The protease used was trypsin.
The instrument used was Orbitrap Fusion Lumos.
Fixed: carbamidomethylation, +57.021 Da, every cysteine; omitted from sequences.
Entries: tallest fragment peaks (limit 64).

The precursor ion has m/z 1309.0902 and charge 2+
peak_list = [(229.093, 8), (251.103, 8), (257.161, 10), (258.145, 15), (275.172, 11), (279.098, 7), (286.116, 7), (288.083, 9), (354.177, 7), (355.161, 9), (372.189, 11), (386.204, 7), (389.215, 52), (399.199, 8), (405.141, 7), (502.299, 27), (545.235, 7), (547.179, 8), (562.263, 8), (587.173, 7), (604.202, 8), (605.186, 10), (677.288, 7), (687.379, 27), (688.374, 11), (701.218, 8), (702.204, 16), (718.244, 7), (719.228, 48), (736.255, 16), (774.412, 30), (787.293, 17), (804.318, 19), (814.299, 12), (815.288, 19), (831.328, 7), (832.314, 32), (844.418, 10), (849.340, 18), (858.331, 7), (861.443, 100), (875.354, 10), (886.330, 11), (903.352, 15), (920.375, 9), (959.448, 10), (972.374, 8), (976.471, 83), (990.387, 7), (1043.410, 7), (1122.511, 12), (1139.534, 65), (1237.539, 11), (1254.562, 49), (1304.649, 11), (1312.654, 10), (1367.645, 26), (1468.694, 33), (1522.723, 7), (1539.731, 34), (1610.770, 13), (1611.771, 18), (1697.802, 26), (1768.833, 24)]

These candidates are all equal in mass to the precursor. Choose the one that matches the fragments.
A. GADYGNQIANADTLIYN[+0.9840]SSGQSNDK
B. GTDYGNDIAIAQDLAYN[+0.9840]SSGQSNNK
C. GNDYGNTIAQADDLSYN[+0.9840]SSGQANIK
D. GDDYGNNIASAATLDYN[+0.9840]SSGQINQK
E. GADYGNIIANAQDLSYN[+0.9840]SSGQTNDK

Option D: GDDYGNNIASAATLDYN[+0.9840]SSGQINQK. b and y ions matched in the spectrum: 0 for A, 0 for B, 0 for C, 19 for D and 0 for E.

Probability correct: 98%
Fragment annotation: 275.172: y2, 389.215: y3, 502.299: y4, 687.379: y6, 774.412: y7, 861.443: y8, 976.471: y9, 1139.534: y10, 1254.562: y11, 1367.645: y12, 1468.694: y13, 1539.731: y14, 1610.770: y15, 1697.802: y16, 1768.833: y17, 288.083: b3, 736.255: b7, 849.340: b8, 920.375: b9, 257.161: y2-H2O, 258.145: y2-NH3, 372.189: y3-NH3, 844.418: y8-NH3, 959.448: y9-NH3, 1122.511: y10-NH3, 1237.539: y11-NH3, 604.202: b6-H2O, 605.186: b6-NH3, 718.244: b7-H2O, 719.228: b7-NH3, 831.328: b8-H2O, 832.314: b8-NH3, 903.352: b9-NH3, 990.387: b10-NH3, 229.093: int NN, 251.103: int DY-CO, 279.098: int DY, 286.116: int GNN, 386.204: int NIAS, 399.199: int GNNI, 1611.771: y15 isotope